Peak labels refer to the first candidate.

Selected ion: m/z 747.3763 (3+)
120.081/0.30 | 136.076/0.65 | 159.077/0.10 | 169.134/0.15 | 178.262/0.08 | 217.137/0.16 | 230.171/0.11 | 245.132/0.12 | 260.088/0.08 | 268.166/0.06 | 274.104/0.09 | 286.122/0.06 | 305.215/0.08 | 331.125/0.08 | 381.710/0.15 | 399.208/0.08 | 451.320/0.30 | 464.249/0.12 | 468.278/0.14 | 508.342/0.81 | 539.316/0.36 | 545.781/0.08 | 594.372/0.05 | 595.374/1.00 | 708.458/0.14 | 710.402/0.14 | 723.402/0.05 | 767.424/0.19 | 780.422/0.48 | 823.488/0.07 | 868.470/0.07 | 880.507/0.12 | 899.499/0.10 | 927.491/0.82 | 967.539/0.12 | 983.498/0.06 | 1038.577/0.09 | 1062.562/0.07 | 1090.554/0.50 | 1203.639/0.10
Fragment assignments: imm. F 120.081; imm. Y 136.076; internal AS 159.077; a2 217.137; b2 245.132; internal GDS 260.088; internal SAD 274.104; intact tag 305.215; b4-H2O 399.208; y1 451.320; y2 508.342; y3 595.374; y4 710.402; y5 767.424; y6 868.470; y7 983.498
Peptide call: LMATLFSTYASADTGDSGK(+304.21) [90%]
Modifications: a TMTpro tag on K19
Formula: C91[13C]7H155N21[15N]2O34S
Theoretical neutral mass: 2239.1003 Da
Precursor mass error: +3.0 ppm
Share of listed intensity explained: 51%
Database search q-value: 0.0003
Species: Mus musculus

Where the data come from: The sample was taken from Mus musculus. The sample: material: heart. Digestion protease: trypsin. Fragmentation: HCD; instrument: Orbitrap Fusion Lumos.